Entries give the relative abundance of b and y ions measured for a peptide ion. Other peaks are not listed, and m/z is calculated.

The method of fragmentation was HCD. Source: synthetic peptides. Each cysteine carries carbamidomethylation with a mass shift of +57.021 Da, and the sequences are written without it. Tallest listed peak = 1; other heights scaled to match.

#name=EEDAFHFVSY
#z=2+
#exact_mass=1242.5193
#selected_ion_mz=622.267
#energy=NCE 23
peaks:
182.0812: 0.508 = y1
259.0925: 0.085 = b2
269.1132: 1.000 = y2
365.1456: 0.001 = b6++
368.1816: 0.014 = y3
374.1194: 0.013 = b3
435.7109: 0.004 = y7++
438.6798: 0.013 = b7++
445.1565: 0.009 = b4
488.2140: 0.021 = b8++
493.2243: 0.005 = y8++
515.2500: 0.009 = y4
531.7300: 0.035 = b9++
557.7457: 0.004 = y9++
592.2249: 0.004 = b5
652.3090: 0.026 = y5
729.2839: 0.014 = b6
799.3774: 0.032 = y6
870.4145: 0.017 = y7
876.3522: 0.028 = b7
975.4207: 0.155 = b8
985.4414: 0.073 = y8
1062.4528: 0.055 = b9
1114.4840: 0.004 = y9

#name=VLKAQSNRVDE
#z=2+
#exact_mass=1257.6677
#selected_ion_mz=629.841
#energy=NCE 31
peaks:
148.0604: 0.012 = y1
213.1598: 0.108 = b2
263.0874: 0.025 = y2
341.2547: 0.044 = b3
362.1558: 0.007 = y3
412.2918: 0.138 = b4
424.1989: 0.003 = y7++
449.2669: 0.049 = b8++
498.8011: 0.063 = b9++
518.2569: 0.016 = y4
523.7649: 1.000 = y9++
540.3504: 0.038 = b5
556.3146: 0.165 = b10++
580.3069: 0.262 = y10++
627.3824: 0.009 = b6
632.2998: 0.043 = y5
719.3318: 0.150 = y6
741.4254: 0.003 = b7
847.3904: 0.200 = y7
897.5265: 0.008 = b8
918.4276: 0.442 = y8
996.5949: 0.005 = b9
1046.5225: 0.156 = y9
1111.6218: 0.002 = b10
1159.6066: 0.008 = y10

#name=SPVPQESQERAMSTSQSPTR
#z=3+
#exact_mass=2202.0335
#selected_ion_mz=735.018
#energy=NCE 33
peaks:
175.1190: 0.019 = y1
185.0921: 0.148 = b2
284.1605: 0.078 = b3
373.2194: 0.005 = y3
460.2514: 0.004 = y4
611.3038: 0.022 = y11++
675.3420: 0.006 = y6
675.8251: 0.005 = y12++
739.8544: 0.007 = y13++
776.3897: 0.010 = y7
783.3705: 0.072 = y14++
847.8918: 0.118 = y15++
863.4218: 0.015 = y8
911.9210: 0.097 = y16++
960.4474: 1.000 = y17++
994.4622: 0.005 = y9
1009.9816: 0.081 = y18++
1058.5081: 0.004 = y19++
1065.4994: 0.013 = y10

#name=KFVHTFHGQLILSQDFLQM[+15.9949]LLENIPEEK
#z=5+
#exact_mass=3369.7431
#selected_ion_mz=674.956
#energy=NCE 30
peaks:
147.1128: 0.076 = y1
251.6290: 0.030 = y4++
276.1554: 0.122 = y2
486.2558: 0.027 = y8++
502.2508: 1.000 = y4
503.6173: 0.025 = b13+++
541.7802: 0.321 = b9++
584.6458: 0.074 = b15+++
598.3222: 0.700 = b10++
615.3348: 0.103 = y5
654.8642: 0.597 = b11++
711.4062: 0.280 = b12++
729.3777: 0.147 = y6
754.9222: 0.123 = b13++
763.0613: 0.034 = b19+++
858.4203: 0.323 = y7
867.9346: 0.066 = y14++
876.4650: 0.345 = b15++
949.9992: 0.173 = b16++
954.4944: 0.031 = b8
971.5044: 0.201 = y8
1006.5413: 0.084 = b17++
1070.5706: 0.080 = b18++
1084.5885: 0.078 = y9

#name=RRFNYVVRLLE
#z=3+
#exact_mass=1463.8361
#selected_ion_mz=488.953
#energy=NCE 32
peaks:
148.0604: 0.334 = y1
157.1084: 0.077 = b2++
230.6426: 0.030 = b3++
261.1445: 0.168 = y2
287.6641: 0.113 = b4++
369.1957: 0.082 = b5++
418.7299: 0.253 = b6++
446.2686: 0.980 = y7++
460.2779: 0.039 = b3
468.2641: 0.126 = b7++
530.3297: 0.152 = y4
546.3147: 0.038 = b8++
629.3981: 1.000 = y5
654.8748: 0.070 = y10++
728.4665: 0.492 = y6
891.5298: 0.156 = y7
1005.5728: 0.052 = y8
1152.6411: 0.071 = y9